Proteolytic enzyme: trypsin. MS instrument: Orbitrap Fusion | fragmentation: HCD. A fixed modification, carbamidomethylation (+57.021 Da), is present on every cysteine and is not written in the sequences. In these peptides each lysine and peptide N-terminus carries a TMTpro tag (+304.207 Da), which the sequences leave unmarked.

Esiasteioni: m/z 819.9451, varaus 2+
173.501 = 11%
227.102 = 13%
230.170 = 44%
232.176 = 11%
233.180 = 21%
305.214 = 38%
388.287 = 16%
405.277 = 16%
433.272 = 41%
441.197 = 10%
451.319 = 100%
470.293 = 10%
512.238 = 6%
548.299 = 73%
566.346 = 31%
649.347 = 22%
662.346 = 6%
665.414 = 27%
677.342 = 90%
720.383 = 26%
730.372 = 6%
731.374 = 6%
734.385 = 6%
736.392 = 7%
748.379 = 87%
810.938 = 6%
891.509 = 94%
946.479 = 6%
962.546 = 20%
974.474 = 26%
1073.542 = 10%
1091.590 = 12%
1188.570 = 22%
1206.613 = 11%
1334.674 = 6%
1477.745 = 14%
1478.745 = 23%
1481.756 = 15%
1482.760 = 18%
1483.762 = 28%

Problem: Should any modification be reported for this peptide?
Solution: No modification to report.

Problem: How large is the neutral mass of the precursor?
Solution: 1637.876 Da. Working: subtract the proton mass 1.00728 from the m/z, then multiply by 2.

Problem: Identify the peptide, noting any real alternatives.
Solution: {"QDEAPEVDK": "99%"}

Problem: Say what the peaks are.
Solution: 451.319 y1, 566.346 y2, 665.414 y3, 891.509 y5, 962.546 y6, 1091.590 y7, 1206.613 y8, 433.272 b1, 548.299 b2, 677.342 b3, 748.379 b4, 974.474 b6, 1073.542 b7, 1188.570 b8, 730.372 b4-H2O, 405.277 a1, 649.347 a3, 720.383 a4, 946.479 a6, 810.938 parent-H2O^2+, 227.102 int PE, 441.197 int PEVD, 305.214 whole tag

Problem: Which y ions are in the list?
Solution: y1, y2, y3, y5, y6, y7 and y8.

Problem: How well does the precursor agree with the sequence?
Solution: Error -0.1 ppm vs. calculated m/z 819.9452.